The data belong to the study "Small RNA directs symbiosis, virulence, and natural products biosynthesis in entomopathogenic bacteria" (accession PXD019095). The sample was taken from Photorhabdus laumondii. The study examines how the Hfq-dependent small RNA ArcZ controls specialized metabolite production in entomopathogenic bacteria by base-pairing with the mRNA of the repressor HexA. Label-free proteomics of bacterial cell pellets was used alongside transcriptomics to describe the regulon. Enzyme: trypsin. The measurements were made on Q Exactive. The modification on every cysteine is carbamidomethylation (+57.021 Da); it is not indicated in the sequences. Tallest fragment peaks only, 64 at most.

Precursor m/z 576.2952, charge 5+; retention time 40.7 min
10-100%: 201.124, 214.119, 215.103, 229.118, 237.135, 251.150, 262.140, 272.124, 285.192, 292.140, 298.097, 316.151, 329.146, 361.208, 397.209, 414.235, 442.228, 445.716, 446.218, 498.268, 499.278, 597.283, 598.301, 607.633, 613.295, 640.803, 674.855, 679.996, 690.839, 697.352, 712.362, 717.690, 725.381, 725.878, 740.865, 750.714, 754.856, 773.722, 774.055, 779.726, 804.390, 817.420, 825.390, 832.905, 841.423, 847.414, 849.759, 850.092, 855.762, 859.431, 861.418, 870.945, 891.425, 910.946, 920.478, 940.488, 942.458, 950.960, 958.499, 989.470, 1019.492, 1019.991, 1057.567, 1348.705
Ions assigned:
  201.124 internal-LS
  214.119 b3
  215.103 internal-VD
  229.118 internal-DL
  237.135 internal-HV
  251.150 internal-LH
  262.140 y2
  272.124 internal-GVD
  292.140 internal-PGH
  298.097 internal-HC
  316.151 internal-DLS
  329.146 internal-GGVD
  361.208 y3
  498.268 y4
  499.278 y4 M+1
  607.633 b18^3
  613.295 y5
  674.855 y12^2
  679.996 y18^3
  712.362 y6
  717.690 y19^3
  725.381 y13^2
  725.878 y13^2 M+1
  750.714 y20^3
  779.726 y21^3
  817.420 y22^3
  841.423 y7-H2O
  855.762 y23^3
  859.431 y7
  870.945 y16^2
  910.946 b18^2
  940.488 y8-H2O
  950.960 y17^2
  958.499 y8
  1019.492 y18^2
  1019.991 y18^2 M+1
  1057.567 y9
  1348.705 y12
Putative IDs:
1) VGGVDLSVLHCPGHTPGHVVFVN[Deamidated]HVDK (high)
Chemical formula: C128H197N37O37S
Error: +0.2 ppm
Cleavages seen: 19 of 26
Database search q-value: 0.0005
From protein: MBL fold metallo-hydrolase (GPY51_00355, A0A6L9JKT5)
Protein positions: 119-145
Organism: Photorhabdus laumondii
Measured neutral mass: 2876.440 Da